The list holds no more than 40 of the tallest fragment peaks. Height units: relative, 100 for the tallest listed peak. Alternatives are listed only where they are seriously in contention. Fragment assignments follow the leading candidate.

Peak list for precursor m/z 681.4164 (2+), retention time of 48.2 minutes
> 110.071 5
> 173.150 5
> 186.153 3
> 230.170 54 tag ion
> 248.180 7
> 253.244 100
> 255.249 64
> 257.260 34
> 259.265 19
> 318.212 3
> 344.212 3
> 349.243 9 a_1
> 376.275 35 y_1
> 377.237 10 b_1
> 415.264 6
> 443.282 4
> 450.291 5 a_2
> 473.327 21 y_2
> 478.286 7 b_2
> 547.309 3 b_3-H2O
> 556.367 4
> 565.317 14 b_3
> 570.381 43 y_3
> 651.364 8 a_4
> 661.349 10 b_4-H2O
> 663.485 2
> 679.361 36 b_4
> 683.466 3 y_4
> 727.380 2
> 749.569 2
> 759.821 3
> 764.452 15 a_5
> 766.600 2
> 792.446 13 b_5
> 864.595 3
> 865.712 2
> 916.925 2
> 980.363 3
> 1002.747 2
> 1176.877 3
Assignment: [+229.1629]-FTSNLPPK[+229.1629]
Estimated confidence: almost certain
Chemical formula: C58[13C]8H106N12[15N]2O16 | Cleavages seen: 7 of 7 | Organism: Pisum sativum | Measured neutral mass: 1360.818 Da

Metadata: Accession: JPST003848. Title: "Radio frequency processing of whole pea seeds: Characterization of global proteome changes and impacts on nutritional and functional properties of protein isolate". organism=Lathyrus oleraceus subsp. oleraceus. Conditions of this sample: material: seed protein isolate. Digested with trypsin. Instrument used: Q Exactive.